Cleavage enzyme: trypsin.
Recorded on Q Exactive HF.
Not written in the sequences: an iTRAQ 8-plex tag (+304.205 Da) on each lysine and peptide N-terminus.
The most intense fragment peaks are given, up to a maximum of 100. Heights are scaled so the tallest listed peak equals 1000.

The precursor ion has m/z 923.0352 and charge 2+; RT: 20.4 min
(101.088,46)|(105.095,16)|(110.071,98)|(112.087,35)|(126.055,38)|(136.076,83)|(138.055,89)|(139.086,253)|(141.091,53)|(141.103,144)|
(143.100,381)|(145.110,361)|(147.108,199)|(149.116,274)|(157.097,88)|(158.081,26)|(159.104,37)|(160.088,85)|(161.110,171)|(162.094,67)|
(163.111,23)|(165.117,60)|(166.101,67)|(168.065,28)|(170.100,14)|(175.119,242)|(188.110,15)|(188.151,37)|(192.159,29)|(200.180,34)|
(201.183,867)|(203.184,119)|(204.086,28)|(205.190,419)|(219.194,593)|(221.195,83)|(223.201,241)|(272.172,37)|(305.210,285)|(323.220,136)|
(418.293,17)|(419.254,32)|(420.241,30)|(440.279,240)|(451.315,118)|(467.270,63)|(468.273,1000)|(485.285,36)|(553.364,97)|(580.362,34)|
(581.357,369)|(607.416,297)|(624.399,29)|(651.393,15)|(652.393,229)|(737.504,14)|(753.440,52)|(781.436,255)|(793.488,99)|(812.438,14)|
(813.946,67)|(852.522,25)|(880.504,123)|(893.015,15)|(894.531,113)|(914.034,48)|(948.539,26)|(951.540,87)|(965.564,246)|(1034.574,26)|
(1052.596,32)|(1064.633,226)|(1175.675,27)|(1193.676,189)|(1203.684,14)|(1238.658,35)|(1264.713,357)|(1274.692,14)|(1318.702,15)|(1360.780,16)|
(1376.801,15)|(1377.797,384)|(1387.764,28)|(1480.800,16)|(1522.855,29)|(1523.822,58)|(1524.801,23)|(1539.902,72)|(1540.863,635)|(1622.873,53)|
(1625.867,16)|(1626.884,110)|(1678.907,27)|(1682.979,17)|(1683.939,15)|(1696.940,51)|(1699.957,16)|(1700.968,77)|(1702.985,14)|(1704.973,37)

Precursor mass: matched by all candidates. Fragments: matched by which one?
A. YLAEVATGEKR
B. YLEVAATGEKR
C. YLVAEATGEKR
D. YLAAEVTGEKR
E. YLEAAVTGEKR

A, sequence YLAEVATGEKR. Matched b and y ions: 17 for A, 13 for B, 13 for C, 13 for D and 13 for E.

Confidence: 0.99
Peak identities: {"b1": 468.273, "y10": 1377.797, "b2": 581.357, "y9": 1264.713, "y2": 607.416, "cleaved tag": 305.210, "b4": 781.436, "y6": 965.564, "y1": 175.119, "a1": 440.279, "b3": 652.393, "y7": 1064.633, "y8": 1193.676, "b5": 880.504, "y5": 894.531, "y4": 793.488, "a2": 553.364, "b6": 951.540, "imm(Y)": 136.076, "a4": 753.440, "precursor-H2O 2+": 914.034, "b9": 1238.658, "imm(R-NH3)": 112.087, "b7": 1052.596, "a3": 624.399, "y8-H2O": 1175.675, "b7-H2O": 1034.574, "y6-NH3": 948.539, "y10-NH3": 1360.780}